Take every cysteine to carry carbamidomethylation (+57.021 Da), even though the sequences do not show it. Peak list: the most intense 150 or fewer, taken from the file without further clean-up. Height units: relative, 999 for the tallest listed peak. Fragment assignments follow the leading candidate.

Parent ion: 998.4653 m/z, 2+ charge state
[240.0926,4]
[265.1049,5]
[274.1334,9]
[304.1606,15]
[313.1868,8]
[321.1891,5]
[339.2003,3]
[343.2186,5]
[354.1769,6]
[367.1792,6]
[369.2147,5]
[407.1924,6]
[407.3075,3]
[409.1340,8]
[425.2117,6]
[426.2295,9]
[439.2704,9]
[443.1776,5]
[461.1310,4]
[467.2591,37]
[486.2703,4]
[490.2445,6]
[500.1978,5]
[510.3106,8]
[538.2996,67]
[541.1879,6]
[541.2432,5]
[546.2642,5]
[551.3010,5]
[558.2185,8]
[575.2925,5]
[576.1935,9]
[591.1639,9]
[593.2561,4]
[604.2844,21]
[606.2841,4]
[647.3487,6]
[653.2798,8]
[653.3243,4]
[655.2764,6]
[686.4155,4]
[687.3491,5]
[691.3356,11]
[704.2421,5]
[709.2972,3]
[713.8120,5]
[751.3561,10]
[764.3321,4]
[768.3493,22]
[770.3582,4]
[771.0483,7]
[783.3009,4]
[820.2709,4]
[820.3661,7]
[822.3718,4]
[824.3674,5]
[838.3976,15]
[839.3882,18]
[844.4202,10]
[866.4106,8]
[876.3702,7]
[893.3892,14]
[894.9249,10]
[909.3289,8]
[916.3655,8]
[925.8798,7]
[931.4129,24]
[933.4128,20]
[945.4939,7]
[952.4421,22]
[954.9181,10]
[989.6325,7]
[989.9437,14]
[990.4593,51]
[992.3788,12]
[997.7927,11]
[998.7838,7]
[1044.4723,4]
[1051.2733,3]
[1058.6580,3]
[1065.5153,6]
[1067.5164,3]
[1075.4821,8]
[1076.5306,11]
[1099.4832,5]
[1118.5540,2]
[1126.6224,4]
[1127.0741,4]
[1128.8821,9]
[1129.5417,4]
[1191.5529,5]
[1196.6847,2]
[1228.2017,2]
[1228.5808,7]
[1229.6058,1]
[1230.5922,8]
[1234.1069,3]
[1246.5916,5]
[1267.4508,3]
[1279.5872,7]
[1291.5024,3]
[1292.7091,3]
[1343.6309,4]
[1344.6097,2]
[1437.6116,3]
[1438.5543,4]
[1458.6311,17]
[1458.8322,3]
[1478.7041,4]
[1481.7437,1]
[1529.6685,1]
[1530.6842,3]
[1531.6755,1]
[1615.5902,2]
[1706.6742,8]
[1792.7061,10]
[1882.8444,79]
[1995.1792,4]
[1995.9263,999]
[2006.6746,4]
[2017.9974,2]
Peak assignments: 304.1606: y2 +ER; 490.2445: y3 +W; 604.2844: y4 +N; 751.3561: y5 +F; 838.3976: y6 +S; 952.4421: y7 +N; 1065.5153: y8 +L; 1228.5808: y9 +Y; 1458.6311: y11 +N(deam)D; 1529.6685: y12 +A; 893.3892: y14²⁺ +QQ; 1882.8444: y15 +P; 339.2003: b3 +LPQ; 467.2591: b4 +Q; 538.2996: b5 +A; 653.3243: b6 +N(deam); 768.3493: b7 +D; 931.4129: b8 +Y; 820.3661: y6-H2O; 606.2841: y9-NH3²⁺; 933.4128: y15-NH3²⁺; 321.1891: b3-H2O; 439.2704: a4; 989.9437: precursor-NH3²⁺; 1995.9263: precursor; 354.1769: internal-PQQ; 425.2117: internal-PQQA
Candidates:
* LPQQAN(deam)DYLNSFNWER	0.95
Elemental formula: C89H126N24O29 | Mass error: +1.9 ppm | Share of listed intensity explained: 72% | Backbone bonds with an ion: 14 of 15 | Protein: Apolipoprotein B-100 (APOB, P04114) | Order taken from the database: E15-R16

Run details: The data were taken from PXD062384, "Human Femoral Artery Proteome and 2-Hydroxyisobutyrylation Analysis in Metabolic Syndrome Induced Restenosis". This sample is of Homo sapiens origin. Cleaved with trypsin. The instrument was timsTOF Pro. Note that fragments of known charge are reported as if singly charged.